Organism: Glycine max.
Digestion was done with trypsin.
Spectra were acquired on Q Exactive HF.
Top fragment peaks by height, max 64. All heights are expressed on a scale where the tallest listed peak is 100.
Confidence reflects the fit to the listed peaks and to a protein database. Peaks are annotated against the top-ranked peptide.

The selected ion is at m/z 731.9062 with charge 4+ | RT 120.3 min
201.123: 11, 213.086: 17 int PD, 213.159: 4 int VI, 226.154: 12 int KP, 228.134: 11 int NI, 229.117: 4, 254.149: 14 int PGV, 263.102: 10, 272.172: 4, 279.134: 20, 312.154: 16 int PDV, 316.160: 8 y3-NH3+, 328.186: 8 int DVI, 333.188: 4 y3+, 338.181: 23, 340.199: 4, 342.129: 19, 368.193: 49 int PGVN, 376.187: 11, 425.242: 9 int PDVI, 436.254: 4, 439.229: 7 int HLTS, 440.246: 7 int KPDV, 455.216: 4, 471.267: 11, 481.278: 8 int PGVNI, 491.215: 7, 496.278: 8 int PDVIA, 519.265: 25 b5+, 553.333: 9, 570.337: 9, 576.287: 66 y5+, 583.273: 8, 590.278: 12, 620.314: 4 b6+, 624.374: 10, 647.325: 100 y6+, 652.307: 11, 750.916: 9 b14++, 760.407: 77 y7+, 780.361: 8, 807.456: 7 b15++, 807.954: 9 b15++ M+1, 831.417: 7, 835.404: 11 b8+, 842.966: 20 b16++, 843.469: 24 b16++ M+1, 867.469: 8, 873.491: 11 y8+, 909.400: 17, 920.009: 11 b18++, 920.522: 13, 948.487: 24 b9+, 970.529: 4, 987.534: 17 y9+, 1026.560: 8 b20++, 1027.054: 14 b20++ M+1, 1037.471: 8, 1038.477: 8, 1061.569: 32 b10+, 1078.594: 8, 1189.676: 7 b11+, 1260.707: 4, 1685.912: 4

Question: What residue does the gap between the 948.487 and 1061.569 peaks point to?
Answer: The observed gap, 113.082, agrees with the residue mass of leucine or isoleucine (L/I), 113.084.

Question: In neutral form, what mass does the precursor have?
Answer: Evaluating 4 × (m/z − 1.00728) gives 2923.596 Da.

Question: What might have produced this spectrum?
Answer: GPNHLTSQILKPDVIAPGVNILAGWTGR (secure, 99%)

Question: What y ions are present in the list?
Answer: y3, y5, y6, y7, y8 and y9.

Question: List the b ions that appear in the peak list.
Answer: b5, b6, b8, b9, b10, b11, b14, b15, b16, b18 and b20.

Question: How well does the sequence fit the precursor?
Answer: The error is -2.6 ppm, given a calculated m/z of 731.9081.

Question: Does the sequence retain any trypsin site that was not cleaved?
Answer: Count: 0.